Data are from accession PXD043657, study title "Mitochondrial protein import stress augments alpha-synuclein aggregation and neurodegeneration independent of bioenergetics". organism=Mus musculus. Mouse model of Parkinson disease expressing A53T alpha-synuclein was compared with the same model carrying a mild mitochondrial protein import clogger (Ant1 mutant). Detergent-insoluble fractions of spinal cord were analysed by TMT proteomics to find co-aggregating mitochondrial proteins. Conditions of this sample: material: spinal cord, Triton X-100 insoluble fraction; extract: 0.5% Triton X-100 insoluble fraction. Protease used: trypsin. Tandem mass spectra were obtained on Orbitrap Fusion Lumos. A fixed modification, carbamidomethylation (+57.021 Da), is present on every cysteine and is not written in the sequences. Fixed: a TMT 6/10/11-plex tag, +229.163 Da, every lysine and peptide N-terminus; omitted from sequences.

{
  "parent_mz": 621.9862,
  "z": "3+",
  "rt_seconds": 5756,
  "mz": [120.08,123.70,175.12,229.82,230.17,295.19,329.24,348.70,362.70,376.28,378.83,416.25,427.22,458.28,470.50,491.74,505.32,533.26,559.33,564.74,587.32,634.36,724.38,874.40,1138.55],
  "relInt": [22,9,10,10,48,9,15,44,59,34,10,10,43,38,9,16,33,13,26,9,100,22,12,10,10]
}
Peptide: VEEHEETFEEK (near certain)
Modified residues: only the fixed ones
Molecular formula: C76[13C]8H128N16[15N]2O29
Calculated mass: 1862.9304 Da
Precursor mass error: +3.4 ppm
Observed mass: 1862.937 Da
Residues whose order the peaks leave open: T7-F8
Ions assigned: y1 = 376.28, y2 = 505.32, y3 = 634.36, b1 = 329.24, b2 = 458.28, b3 = 587.32, b4 = 724.38, b4++ = 362.70, b5++ = 427.22, b6++ = 491.74, b7-H2O++ = 533.26, a3 = 559.33, imm(F) = 120.08, cleaved tag = 230.17